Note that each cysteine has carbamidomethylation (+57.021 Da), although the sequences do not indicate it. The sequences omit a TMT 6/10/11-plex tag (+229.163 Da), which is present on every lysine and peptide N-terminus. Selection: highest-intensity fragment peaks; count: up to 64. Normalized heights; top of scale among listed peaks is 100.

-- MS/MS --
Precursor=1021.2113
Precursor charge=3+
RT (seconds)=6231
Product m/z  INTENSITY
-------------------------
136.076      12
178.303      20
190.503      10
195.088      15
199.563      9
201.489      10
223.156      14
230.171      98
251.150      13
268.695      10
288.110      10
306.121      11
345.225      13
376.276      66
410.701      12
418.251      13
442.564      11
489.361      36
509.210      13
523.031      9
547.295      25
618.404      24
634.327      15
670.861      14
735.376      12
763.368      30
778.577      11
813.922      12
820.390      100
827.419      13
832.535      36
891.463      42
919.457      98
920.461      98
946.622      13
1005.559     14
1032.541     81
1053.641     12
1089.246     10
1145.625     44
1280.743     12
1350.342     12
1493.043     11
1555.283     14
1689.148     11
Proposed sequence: TSESEGVLLHGEGQQGDYITLELK
Conf.: 99%
PTMs: only the fixed ones
Elemental formula: C128[13C]8H219N31[15N]2O46
Calculated mass: 3060.6021 Da
Intensity explained: 77%
Bond coverage: 14 of 23
Protein match: Contactin-associated protein-like 2 (Cntnap2, Q9CPW0)
Location: 218-241
Observed mass: 3060.612 Da
Peak annotations: 820.390 is b6, 230.171 is whole tag, 920.461 is b7 isotope, 919.457 is b7, 1032.541 is b8, 376.276 is y1, 1145.625 is b9, 891.463 is a7, 832.535 is y5, 489.361 is y2, 763.368 is b5, 547.295 is b3, 618.404 is y3, 195.088 is internal-HG, 634.327 is b4, 223.156 is internal-LH-CO, 251.150 is internal-LH, 827.419 is b14^2+, 418.251 is b2, 136.076 is imm. Y, 735.376 is a5, 1280.743 is y9

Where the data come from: Sample source (organism): Mus musculus. Recorded for this sample: material: spinal cord, Triton X-100 insoluble fraction; extract: 0.5% Triton X-100 insoluble fraction. Enzyme: trypsin. What were the spectra measured on? Orbitrap Fusion Lumos.